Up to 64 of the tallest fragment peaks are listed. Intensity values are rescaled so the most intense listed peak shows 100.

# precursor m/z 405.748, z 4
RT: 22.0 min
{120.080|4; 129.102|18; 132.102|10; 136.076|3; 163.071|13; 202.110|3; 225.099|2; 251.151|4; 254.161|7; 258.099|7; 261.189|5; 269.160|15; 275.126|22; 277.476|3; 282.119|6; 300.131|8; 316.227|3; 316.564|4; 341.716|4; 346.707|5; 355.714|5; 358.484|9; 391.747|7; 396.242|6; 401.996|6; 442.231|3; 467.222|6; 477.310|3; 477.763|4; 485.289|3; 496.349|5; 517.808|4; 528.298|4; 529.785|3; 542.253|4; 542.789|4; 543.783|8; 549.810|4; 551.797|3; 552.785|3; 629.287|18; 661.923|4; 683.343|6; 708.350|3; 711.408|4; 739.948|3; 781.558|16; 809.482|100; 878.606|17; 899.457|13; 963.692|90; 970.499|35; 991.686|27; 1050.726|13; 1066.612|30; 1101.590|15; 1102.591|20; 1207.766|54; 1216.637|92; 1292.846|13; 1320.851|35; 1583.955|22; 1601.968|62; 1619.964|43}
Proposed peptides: {"RVRKIKPLSEIHSG": "99%"}
Intensity explained: 37%; Backbone bonds with an ion: 7 of 13; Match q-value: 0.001; Protein's organism: Homo sapiens; Precursor neutral mass: 1618.963 Da; Stretches of unproven order: R1-K6, S13-G14
Peak identities:
120.080  b(2)-NH3^2+
163.071  y(2)
261.189  b(6)^3+
282.119  y(3)-H2O
300.131  y(3)
467.222  SEIH internal
496.349  b(8)^2+
542.253  y(5)
629.287  y(6)
781.558  b(6)
878.606  b(7)
963.692  a(8)
991.686  b(8)
1207.766  b(10)
1292.846  a(11)
1320.851  b(11)
1619.964  parent

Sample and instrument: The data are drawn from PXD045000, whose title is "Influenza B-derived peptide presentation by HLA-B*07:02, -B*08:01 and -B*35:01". Sample species: Homo sapiens. Recorded for this sample: strain: C1R.B*07:02; material: B-lymphoblastoid cells; genotype: transfected with HLA-B*07:02; treatment: uninfected; extract: HLA class I peptides immunopurified with W6/32 antibody; fraction: pool 3. Protease: none. What were the spectra measured on? Q Exactive.